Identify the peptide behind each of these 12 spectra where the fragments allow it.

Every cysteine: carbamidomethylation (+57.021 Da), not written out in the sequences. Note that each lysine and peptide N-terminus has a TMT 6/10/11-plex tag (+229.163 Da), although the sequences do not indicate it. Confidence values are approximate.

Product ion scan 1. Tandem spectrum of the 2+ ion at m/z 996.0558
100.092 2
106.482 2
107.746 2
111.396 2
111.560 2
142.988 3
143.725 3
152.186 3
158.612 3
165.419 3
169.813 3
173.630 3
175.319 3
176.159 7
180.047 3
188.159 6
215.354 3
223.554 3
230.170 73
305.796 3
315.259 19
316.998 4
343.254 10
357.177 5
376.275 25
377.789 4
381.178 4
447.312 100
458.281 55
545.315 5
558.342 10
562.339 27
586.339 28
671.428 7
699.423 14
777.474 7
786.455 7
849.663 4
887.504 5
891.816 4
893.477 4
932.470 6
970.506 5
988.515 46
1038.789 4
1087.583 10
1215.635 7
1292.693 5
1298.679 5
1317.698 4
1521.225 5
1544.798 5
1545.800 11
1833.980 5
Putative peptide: IDQLSSDVQTLN[+0.9840]AK 99%
Error: -0.9 ppm
Cleavages seen: 11 of 13
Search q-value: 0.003
What each peak is: 230.17 whole tag, 315.26 a1, 343.25 b1, 357.18 int(DQL), 376.28 y1, 447.31 y2, 458.28 b2, 545.32 y3-NH3, 558.34 a3, 562.34 y3, 586.34 b3, 671.43 a4, 699.42 b4, 786.46 b5, 887.50 y6-NH3, 970.51 b7-H2O, 988.52 b7, 1087.58 b8, 1215.64 b9, 1292.69 y10, 1298.68 b10-H2O, 1544.80 b12

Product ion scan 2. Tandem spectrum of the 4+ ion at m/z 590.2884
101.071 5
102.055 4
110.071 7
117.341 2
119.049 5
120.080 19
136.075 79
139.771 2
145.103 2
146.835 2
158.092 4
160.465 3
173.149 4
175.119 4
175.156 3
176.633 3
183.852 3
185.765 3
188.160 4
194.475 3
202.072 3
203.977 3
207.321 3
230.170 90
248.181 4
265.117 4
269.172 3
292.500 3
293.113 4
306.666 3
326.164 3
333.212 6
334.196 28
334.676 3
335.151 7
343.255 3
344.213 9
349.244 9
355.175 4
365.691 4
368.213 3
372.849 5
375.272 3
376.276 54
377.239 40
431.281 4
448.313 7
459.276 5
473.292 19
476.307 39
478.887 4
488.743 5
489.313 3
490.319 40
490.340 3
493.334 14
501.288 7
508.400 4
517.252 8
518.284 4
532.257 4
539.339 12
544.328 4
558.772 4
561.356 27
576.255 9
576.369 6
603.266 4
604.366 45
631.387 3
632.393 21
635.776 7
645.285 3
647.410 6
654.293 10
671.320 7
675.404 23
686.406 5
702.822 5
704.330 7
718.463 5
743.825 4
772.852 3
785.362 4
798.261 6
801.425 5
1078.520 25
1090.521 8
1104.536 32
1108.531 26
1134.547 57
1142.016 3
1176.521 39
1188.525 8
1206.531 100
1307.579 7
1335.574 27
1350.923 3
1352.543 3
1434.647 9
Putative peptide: FVQAYQSDEVYEAANK plus a calcium ion in place of two protons (+37.947 Da), site not determined 90%
What each peak is: 101.07 imm(Q), 102.06 imm(E), 120.08 imm(F), 136.08 imm(Y), 230.17 whole tag, 265.12 int(YE-CO), 293.11 int(YE), 349.24 a1, 376.28 y1, 377.24 b1, 448.31 a2, 473.29 y2-NH3, 476.31 b2, 490.32 y2, 544.33 y3-NH3, 561.36 y3, 576.37 a3, 604.37 b3, 632.39 y4, 647.41 a4, 675.40 b4, 1188.53 b8-H2O, 1206.53 b8, 1307.58 a9, 1335.57 b9, 1434.65 b10

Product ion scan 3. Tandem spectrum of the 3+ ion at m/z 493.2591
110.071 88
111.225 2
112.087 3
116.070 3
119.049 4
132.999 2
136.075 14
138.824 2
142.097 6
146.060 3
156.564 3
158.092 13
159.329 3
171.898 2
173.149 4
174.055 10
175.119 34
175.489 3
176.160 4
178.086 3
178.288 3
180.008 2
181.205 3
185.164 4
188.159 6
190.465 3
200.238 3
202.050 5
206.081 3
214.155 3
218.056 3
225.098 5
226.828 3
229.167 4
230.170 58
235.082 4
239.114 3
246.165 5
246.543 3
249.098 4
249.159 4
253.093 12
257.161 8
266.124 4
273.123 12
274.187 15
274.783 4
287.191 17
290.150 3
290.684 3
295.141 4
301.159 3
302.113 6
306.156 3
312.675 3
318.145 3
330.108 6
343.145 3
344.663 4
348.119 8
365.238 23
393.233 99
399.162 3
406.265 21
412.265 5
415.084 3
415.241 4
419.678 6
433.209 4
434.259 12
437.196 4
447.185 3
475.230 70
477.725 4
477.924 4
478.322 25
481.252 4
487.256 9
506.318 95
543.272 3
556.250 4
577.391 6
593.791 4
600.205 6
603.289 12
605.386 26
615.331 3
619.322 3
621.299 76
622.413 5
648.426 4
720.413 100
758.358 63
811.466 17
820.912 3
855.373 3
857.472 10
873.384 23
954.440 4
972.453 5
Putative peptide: YLVDHEW[+31.9898]VR 90%
Error: -0.6 ppm
Cleavages seen: 7 of 8
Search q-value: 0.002
What each peak is: 110.07 imm(H), 112.09 imm(R-NH3), 136.08 imm(Y), 158.09 y1-NH3, 175.12 y1, 225.10 int(DH-CO), 230.17 whole tag, 253.09 int(DH), 257.16 y2-NH3, 274.19 y2, 290.15 int(W[+31.9898]V-CO), 318.15 int(W[+31.9898]V), 330.11 int(EW[+31.9898]-H2O), 348.12 int(EW[+31.9898]), 365.24 a1, 393.23 b1, 437.20 y6++, 447.19 int(EW[+31.9898]V), 475.23 y3-NH3, 477.73 y7-H2O++, 478.32 a2, 487.26 p-H2O+++, 506.32 b2, 543.27 y8++, 577.39 a3, 593.79 b7-H2O++, 600.21 int(DHEW[+31.9898]), 603.29 y4-H2O, 605.39 b3, 621.30 y4, 720.41 b4, 758.36 y5, 855.37 y6-H2O, 857.47 b5, 873.38 y6, 954.44 y7-H2O, 972.45 y7

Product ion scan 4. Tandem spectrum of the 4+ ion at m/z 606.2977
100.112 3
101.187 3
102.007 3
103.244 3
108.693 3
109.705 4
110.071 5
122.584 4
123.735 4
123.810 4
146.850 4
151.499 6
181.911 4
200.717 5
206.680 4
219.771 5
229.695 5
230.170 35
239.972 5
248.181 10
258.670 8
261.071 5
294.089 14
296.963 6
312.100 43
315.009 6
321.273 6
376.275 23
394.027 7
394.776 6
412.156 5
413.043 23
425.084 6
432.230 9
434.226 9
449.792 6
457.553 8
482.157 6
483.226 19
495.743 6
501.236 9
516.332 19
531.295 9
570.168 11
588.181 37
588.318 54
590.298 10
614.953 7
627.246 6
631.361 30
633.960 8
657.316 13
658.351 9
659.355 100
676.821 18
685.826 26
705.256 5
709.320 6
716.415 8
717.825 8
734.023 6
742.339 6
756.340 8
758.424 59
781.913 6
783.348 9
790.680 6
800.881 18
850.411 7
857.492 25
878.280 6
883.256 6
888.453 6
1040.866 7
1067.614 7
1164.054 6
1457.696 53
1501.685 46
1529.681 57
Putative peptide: DSVGAVVMGPYADLAEGM[+15.9949]K plus a calcium ion in place of two protons (+37.947 Da), site not determined 75% or DSVGAVVMGP[+15.9949]YADLAEGMK + a calcium ion in place of two protons (+37.947 Da) (site open) 5% or DSVGAVVM[+15.9949]GPYADLAEGMK + a calcium ion in place of two protons (+37.947 Da) (site open) 5%
What each peak is, assuming the first: 230.17 whole tag, 376.28 y1, 432.23 b2, 516.33 y3-CH4SO, 531.30 b3, 588.32 b4, 590.30 p-CH4SO++++, 631.36 a5, 659.36 b5, 685.83 y11-CH4SO++, 716.42 y5-CH4SO, 717.83 y11++, 758.42 b6, 783.35 y12++, 857.49 b7, 1501.69 a13, 1529.68 b13

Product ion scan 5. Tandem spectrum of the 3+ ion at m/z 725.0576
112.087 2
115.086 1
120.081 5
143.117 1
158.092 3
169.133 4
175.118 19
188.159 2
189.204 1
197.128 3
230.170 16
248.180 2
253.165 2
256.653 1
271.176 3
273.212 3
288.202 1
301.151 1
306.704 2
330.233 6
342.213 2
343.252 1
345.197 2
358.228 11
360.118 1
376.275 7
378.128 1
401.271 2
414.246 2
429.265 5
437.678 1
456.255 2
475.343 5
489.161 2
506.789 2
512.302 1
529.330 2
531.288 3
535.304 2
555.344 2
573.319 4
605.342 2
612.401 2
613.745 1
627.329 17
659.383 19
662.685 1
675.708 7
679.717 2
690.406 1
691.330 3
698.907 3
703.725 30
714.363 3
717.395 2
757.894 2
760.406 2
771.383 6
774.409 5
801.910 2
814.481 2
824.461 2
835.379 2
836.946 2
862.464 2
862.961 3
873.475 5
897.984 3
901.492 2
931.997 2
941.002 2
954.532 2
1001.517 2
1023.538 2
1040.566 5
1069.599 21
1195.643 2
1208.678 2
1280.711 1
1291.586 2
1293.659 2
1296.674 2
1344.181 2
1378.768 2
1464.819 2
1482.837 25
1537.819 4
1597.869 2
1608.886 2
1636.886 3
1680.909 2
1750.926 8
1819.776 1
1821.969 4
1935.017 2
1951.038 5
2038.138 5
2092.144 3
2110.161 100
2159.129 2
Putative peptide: QAM[+15.9949]DSGLRPVVDSVNAIR 99%
Error: -0.7 ppm
Cleavages seen: 11 of 17
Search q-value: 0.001
What each peak is: 112.09 imm(R-NH3), 158.09 y1-NH3, 175.12 y1, 230.17 whole tag, 271.18 y2-NH3, 288.20 y2, 301.15 int(SVN), 330.23 a1, 342.21 y3-NH3, 358.23 b1, 401.27 a2, 414.25 int(SGLR), 429.27 b2, 456.26 y4-NH3, 512.30 b3-CH4SO, 535.30 y10++, 627.33 b4-CH4SO, 659.38 y6, 691.33 b4, 703.73 p-CH4SO+++, 714.36 b5-CH4SO, 757.89 b12++, 771.38 b6-CH4SO, 774.41 y7, 835.38 b6, 873.48 y8, 954.53 y9-H2O, 1040.57 b8-CH4SO, 1069.60 y10, 1208.68 y11-NH3, 1378.77 y13-NH3, 1464.82 y14-H2O, 1482.84 y14, 1537.82 b13-CH4SO, 1597.87 y15, 1636.89 b14-CH4SO, 1680.91 y16-CH4SO, 1750.93 b15-CH4SO, 1821.97 b16-CH4SO

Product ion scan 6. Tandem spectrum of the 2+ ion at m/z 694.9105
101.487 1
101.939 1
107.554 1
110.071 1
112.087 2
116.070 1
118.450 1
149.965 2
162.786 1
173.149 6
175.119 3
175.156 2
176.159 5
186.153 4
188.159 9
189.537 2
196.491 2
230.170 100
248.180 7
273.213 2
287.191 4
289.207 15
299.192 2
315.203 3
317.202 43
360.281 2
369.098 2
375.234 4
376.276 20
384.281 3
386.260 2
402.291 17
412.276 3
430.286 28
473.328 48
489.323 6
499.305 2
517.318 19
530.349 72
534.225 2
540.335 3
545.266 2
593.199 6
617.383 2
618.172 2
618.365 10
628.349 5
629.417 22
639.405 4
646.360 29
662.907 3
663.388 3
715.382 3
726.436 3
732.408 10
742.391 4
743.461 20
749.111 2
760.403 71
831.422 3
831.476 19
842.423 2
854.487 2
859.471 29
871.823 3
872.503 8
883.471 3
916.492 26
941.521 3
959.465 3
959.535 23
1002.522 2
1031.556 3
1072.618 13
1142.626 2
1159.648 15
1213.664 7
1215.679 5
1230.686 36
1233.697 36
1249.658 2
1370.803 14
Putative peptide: SISENVGPK 99%
Error: -0.9 ppm
Cleavages seen: 8 of 8
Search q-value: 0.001
What each peak is: 230.17 whole tag, 289.21 a1, 317.20 b1, 376.28 y1, 402.29 a2, 412.28 b2-H2O, 430.29 b2, 473.33 y2, 489.32 a3, 499.31 b3-H2O, 517.32 b3, 530.35 y3, 618.37 a4, 628.35 b4-H2O, 629.42 y4, 646.36 b4, 726.44 y5-NH3, 732.41 a5, 742.39 b5-H2O, 743.46 y5, 760.40 b5, 831.48 a6, 854.49 y6-H2O, 859.47 b6, 872.50 y6, 916.49 b7, 941.52 y7-H2O, 959.54 y7, 1072.62 y8

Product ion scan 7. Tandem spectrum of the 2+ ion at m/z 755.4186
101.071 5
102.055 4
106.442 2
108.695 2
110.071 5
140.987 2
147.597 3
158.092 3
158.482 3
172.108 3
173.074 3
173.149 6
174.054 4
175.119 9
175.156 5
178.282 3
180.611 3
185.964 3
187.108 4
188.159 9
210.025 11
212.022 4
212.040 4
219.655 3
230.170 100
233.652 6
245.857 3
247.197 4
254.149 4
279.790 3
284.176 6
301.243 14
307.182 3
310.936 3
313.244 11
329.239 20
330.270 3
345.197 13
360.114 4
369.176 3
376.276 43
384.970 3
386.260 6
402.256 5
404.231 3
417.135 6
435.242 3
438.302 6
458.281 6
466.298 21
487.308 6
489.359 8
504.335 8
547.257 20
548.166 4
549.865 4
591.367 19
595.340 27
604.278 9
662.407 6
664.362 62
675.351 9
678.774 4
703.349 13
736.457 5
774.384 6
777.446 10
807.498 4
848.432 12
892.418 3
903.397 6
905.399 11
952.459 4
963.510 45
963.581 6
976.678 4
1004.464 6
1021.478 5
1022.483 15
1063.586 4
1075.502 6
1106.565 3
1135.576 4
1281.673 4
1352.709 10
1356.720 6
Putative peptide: DSDGVAGW[+3.9949]IK 90%
Error: -0.9 ppm
Cleavages seen: 7 of 9
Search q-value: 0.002
What each peak is: 230.17 whole tag, 345.20 b1, 376.28 y1, 404.23 a2, 489.36 y2, 547.26 b3, 604.28 b4, 662.41 y3-NH3, 675.35 a5, 703.35 b5, 736.46 y4, 774.38 b6, 807.50 y5, 963.58 y7, 1021.48 b8

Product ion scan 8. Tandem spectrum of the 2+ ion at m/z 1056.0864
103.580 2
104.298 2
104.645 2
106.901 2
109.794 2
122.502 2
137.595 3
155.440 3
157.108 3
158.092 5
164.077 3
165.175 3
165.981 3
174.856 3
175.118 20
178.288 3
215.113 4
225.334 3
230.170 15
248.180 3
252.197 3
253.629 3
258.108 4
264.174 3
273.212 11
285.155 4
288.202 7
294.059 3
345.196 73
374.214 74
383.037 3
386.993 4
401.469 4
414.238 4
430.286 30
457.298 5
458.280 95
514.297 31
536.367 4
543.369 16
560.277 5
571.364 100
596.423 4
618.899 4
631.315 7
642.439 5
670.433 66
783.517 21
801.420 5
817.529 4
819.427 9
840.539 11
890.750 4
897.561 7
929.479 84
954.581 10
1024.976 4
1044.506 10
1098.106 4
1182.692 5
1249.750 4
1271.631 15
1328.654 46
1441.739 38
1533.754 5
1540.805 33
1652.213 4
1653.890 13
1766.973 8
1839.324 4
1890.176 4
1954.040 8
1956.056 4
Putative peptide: DLIVIGGGIN[+0.9840]GAGIAADAAGR 99%
Error: -0.1 ppm
Cleavages seen: 15 of 20
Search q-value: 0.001
What each peak is: 157.11 y1-H2O, 158.09 y1-NH3, 175.12 y1, 215.11 y2-NH3, 230.17 whole tag, 258.11 int(AAD), 285.16 int(IGGG), 345.20 b1, 374.21 y4, 430.29 a2, 458.28 b2, 543.37 a3, 560.28 y6, 571.36 b3, 631.32 y7, 642.44 a4, 670.43 b4, 783.52 b5, 801.42 y9, 840.54 b6, 897.56 b7, 929.48 y11, 954.58 b8, 1044.51 y12, 1182.69 b10, 1271.63 y15, 1328.65 y16, 1441.74 y17, 1540.81 y18, 1653.89 y19, 1766.97 y20

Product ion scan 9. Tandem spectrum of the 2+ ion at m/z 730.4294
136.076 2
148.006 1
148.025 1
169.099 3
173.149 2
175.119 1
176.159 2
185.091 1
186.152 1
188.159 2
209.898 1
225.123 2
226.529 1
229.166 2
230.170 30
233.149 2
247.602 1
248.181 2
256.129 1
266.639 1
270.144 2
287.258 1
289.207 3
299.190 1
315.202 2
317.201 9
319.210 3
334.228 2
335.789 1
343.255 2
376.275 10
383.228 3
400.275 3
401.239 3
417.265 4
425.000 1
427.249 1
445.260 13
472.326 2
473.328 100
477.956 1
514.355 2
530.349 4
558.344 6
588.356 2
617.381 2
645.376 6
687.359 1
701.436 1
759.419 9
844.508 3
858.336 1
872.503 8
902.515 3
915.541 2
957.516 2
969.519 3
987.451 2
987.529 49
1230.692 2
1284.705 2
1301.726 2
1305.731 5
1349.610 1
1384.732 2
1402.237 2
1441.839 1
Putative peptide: SQLSNLDPK 99%
Error: -0.4 ppm
Cleavages seen: 8 of 8
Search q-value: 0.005
What each peak is: 230.17 whole tag, 289.21 a1, 317.20 b1, 376.28 y1, 417.27 a2, 427.25 b2-H2O, 445.26 b2, 473.33 y2, 530.35 a3, 558.34 b3, 588.36 y3, 617.38 a4, 645.38 b4, 701.44 y4, 759.42 b5, 844.51 a6, 872.50 b6, 902.52 y6, 969.52 b7-H2O, 987.53 b7

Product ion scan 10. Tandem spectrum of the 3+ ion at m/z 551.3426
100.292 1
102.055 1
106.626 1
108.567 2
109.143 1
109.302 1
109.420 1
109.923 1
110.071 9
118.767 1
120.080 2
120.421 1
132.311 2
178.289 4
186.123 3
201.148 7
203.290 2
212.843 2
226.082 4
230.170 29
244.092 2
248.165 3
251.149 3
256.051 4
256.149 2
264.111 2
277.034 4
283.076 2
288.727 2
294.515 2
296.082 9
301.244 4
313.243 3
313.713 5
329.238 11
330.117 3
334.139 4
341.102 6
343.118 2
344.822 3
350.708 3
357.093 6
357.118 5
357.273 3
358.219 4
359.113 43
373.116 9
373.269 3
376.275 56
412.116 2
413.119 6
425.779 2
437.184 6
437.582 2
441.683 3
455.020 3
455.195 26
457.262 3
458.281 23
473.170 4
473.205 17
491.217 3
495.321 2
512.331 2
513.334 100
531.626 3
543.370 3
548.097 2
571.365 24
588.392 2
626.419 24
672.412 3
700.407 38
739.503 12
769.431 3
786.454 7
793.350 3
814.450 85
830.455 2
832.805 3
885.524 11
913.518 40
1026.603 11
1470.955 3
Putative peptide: VELQ[+0.9840]NVLLHK 98%
Error: -0.9 ppm
Cleavages seen: 9 of 9
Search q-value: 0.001
What each peak is: 102.06 imm(E), 110.07 imm(H), 230.17 whole tag, 244.09 int(Q[+0.9840]N), 251.15 int(LH), 301.24 a1, 313.71 y3++, 329.24 b1, 376.28 y1, 458.28 b2, 495.32 y2-H2O, 513.33 y2, 543.37 a3, 571.37 b3, 626.42 y3, 672.41 a4, 700.41 b4, 739.50 y4, 786.45 a5, 814.45 b5, 885.52 a6, 913.52 b6, 1026.60 b7

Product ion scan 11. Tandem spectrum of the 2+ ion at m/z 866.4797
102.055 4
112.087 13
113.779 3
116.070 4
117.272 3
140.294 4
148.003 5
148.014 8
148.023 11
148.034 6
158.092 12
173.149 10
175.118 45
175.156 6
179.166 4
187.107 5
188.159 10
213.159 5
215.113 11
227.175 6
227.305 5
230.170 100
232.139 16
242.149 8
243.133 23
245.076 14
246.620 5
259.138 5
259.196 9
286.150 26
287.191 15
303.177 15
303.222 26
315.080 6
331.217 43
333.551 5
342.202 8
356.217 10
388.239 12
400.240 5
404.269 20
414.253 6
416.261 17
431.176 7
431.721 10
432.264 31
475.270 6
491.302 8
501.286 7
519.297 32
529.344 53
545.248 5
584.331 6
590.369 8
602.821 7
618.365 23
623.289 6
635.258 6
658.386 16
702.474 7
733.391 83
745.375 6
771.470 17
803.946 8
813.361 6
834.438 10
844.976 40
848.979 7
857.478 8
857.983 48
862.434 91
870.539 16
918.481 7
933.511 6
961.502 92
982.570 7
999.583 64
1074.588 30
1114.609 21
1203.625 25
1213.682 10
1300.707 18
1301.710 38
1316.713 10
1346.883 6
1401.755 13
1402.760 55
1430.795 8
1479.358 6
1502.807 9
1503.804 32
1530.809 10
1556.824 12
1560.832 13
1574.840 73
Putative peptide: TTSVDEVLELLAGR 90%
Error: -9.7 ppm
Cleavages seen: 13 of 13
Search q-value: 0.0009
What each peak is: 102.06 imm(E), 112.09 imm(R-NH3), 158.09 y1-NH3, 175.12 y1, 187.11 int(SV), 213.16 int(VL), 215.11 y2-NH3, 227.18 int(LL), 230.17 whole tag, 232.14 y2, 242.15 int(LAG), 243.13 int(LE), 245.08 int(DE), 286.15 y3-NH3, 303.18 y3, 303.22 a1, 331.22 b1, 342.20 int(EVL), 356.22 int(LEL), 404.27 a2, 414.25 b2-H2O, 416.26 y4, 431.18 int(SVDE), 432.26 b2, 491.30 a3, 501.29 b3-H2O, 519.30 b3, 529.34 y5, 590.37 a4, 618.37 b4, 658.39 y6, 733.39 b5, 771.47 y7, 834.44 a6, 857.48 p-H2O++, 862.43 b6, 870.54 y8, 933.51 a7, 961.50 b7, 999.58 y9, 1074.59 b8, 1114.61 y10, 1203.63 b9, 1213.68 y11, 1300.71 y12, 1316.71 b10, 1401.76 y13

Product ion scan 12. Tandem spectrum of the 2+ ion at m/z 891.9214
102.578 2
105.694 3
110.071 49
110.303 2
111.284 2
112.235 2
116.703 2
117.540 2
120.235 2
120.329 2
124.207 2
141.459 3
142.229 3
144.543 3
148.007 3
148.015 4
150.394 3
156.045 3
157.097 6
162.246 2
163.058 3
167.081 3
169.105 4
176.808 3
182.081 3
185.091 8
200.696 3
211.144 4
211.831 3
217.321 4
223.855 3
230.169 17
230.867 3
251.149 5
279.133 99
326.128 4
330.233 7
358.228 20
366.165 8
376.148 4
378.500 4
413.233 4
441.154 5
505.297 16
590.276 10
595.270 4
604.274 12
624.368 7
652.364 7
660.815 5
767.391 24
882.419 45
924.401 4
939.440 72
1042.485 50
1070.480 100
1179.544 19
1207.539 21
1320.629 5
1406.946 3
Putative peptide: QFFDDGMHLPSPY 99%
Error: -0.2 ppm
Cleavages seen: 12 of 12
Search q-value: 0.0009
What each peak is: 110.07 imm(H), 157.10 int(PS-CO), 167.08 int(PS-H2O), 182.08 y1, 185.09 int(PS), 211.14 int(LP), 230.17 whole tag, 251.15 int(HL), 279.13 y2, 326.13 int(GMH), 330.23 a1, 358.23 b1, 366.17 y3, 441.15 int(DGMH), 505.30 b2, 595.27 b8-H2O++, 604.27 b8++, 624.37 a3, 652.36 b3, 660.82 b9++, 767.39 b4, 882.42 b5, 939.44 b6, 1042.49 a7, 1070.48 b7, 1179.54 a8, 1207.54 b8, 1320.63 b9

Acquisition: Digestion: trypsin. Tandem mass spectra were obtained on Orbitrap Fusion Lumos.